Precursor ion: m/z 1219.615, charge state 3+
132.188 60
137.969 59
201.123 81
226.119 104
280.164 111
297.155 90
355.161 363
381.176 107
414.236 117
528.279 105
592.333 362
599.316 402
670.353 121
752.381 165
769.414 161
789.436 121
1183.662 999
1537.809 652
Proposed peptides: {"(cam)-VSAVNAAGEGPPGETEPVTVAEPQEPPTVELDVSVK": "40%", "another sequence or form": "60%"}
Fragment annotation:
* 201.123 = int(VT)
* 226.119 = b2-H2O+
* 297.155 = b3-H2O+
* 355.161 = int(EPQ)
* 381.176 = int(EGPP)
* 414.236 = b4+
* 528.279 = b5+
* 592.333 = y11++
* 599.316 = b6+
* 670.353 = b7+
* 769.414 = y14++
* 789.436 = y7+
* 1183.662 = y11+
* 1537.809 = y14+

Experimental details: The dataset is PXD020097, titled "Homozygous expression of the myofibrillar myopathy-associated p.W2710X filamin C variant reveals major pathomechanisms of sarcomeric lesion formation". Sample organism: Mus musculus. Sample details: material: soleus muscle fiber sarcoplasm, laser-microdissected; extract: tryptic digest. Proteolysis: trypsin. What were the spectra measured on? Q Exactive.